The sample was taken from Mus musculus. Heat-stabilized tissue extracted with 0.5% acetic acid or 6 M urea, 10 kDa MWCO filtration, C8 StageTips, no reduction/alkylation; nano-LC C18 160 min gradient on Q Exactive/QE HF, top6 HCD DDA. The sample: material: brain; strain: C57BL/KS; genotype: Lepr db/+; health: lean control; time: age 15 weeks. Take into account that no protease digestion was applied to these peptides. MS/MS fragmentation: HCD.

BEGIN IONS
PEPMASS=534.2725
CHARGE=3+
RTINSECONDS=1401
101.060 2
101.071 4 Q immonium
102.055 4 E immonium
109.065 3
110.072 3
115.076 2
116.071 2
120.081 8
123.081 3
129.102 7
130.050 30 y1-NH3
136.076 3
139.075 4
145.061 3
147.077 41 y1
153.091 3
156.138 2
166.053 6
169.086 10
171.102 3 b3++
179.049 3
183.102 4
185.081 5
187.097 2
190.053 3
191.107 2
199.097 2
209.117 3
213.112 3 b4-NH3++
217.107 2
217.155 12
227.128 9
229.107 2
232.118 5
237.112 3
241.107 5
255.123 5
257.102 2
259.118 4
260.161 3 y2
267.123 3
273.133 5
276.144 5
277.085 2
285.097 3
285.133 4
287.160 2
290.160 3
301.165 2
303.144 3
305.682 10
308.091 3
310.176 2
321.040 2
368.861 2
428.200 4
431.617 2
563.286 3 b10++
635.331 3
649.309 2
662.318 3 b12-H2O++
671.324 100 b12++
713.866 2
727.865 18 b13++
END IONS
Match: SPRTPDRVSETDIQ
Chance of being right: 90%
Mods: none | Calculated mass: 1599.7853 Da | Share of listed intensity explained: 52% | Bond coverage: 4 of 13 | Protein's organism: Mus musculus